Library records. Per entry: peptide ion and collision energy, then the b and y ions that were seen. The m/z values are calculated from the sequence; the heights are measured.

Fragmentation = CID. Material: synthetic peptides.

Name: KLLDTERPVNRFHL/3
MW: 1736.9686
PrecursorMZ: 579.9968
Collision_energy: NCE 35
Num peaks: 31
178.139 1 b3(2+)
242.186 2 b2
269.161 1 y2
286.176 1 b5(2+)
355.270 1 b3
393.224 1 y6(2+)
416.229 1 y3
428.748 3 b7(2+)
470.297 6 b4
519.801 6 y8(2+)
526.809 8 b9(2+)
571.345 14 b5
572.330 2 y4
584.323 1 y9(2+)
634.847 32 y10(2+)
661.881 1 b11(2+)
686.373 1 y5
692.360 23 y11(2+)
700.388 1 b6
735.415 2 b12(2+)
748.902 100 y12(2+)
785.442 1 y6
803.944 9 b13(2+)
805.444 100 y13(2+)
856.489 1 b7
882.494 3 y7
953.541 1 b8
1038.596 1 y8
1052.610 1 b9
1166.653 1 b10
1322.754 1 b11

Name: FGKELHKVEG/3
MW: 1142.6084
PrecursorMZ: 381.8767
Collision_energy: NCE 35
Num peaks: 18
167.100 1 b3(2+)
205.082 5 y2
205.097 5 b2
216.626 1 y4(2+)
231.621 1 b4(2+)
288.163 1 b5(2+)
333.192 9 b3
406.219 2 y7(2+)
432.245 16 y4
462.235 32 b4
498.777 100 y9(2+)
534.795 16 b9(2+)
569.304 10 y5
575.319 2 b5
682.388 2 y6
712.378 1 b6
811.431 3 y7
840.473 1 b7

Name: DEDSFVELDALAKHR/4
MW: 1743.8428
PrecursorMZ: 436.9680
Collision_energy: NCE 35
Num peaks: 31
171.108 2 y4(3+)
175.119 4 y1
208.803 1 y5(3+)
220.640 1 y3(2+)
232.482 1 y6(3+)
245.077 6 b2
256.159 1 y4(2+)
308.519 9 y8(3+)
312.178 4 y2
312.701 4 y5(2+)
348.219 8 y6(2+)
351.533 24 y9(3+)
360.104 3 b3
405.733 38 y7(2+)
440.273 1 y3
447.136 9 b4
462.275 100 y8(2+)
462.589 100 y12(3+)
511.310 5 y4
524.251 2 b14(3+)
576.330 70 y10(2+)
594.204 76 b5
624.394 1 y5
649.864 5 y11(2+)
693.273 23 b6
693.380 23 y12(2+)
695.431 2 y6
717.343 1 b13(2+)
785.873 1 b14(2+)
822.315 7 b7
1052.585 1 y9

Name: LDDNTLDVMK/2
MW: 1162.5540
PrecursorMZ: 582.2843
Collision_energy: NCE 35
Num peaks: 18
229.118 25 b2
278.153 20 y2
344.145 11 b3
377.222 22 y3
410.715 1 y7(2+)
458.188 10 b4
468.229 1 y8(2+)
492.249 42 y4
559.236 17 b5
605.333 41 y5
672.320 11 b6
706.380 27 y6
787.347 11 b7
820.423 21 y7
886.415 9 b8
935.450 100 y8
1017.456 12 b9
1050.477 26 y9